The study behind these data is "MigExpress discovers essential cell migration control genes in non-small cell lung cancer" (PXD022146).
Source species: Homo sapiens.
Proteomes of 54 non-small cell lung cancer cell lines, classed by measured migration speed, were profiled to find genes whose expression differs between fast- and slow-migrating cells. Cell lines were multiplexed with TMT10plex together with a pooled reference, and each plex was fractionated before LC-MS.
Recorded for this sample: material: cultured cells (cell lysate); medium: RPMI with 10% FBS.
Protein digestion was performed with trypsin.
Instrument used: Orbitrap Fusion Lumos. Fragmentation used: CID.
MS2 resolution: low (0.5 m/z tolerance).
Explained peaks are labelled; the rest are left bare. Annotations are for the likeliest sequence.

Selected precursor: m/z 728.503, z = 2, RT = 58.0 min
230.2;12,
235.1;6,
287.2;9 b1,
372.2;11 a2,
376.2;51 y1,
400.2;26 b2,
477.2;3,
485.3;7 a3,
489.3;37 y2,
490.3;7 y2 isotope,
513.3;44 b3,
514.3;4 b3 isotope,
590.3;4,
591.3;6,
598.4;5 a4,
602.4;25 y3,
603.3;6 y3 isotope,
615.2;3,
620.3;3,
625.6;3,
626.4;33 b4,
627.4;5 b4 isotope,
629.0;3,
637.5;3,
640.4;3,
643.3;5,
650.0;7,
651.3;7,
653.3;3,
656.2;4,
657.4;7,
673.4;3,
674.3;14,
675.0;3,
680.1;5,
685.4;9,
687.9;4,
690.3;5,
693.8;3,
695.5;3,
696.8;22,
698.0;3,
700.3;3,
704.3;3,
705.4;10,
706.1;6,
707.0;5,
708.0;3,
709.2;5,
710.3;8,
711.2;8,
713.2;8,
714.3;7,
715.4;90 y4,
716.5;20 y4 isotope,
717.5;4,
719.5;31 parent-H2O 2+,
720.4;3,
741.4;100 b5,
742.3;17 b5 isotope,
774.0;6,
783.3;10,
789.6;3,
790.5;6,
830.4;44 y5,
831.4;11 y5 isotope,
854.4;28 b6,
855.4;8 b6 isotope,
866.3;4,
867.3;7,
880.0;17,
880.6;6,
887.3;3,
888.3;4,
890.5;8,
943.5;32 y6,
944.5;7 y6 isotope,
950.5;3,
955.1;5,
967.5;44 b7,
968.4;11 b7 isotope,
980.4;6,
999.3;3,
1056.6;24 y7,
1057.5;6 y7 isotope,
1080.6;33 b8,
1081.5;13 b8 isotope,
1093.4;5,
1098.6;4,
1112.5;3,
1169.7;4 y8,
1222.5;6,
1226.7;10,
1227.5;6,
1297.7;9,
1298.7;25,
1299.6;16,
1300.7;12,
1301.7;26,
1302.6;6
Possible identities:
1. [TMT6plex]-GLLIDLLIK[TMT6plex] [99%]
Molecular formula: C64[13C]8H128N12[15N]2O16; Monoisotopic mass: 1454.9842 Da; Measured neutral mass: 1454.991 Da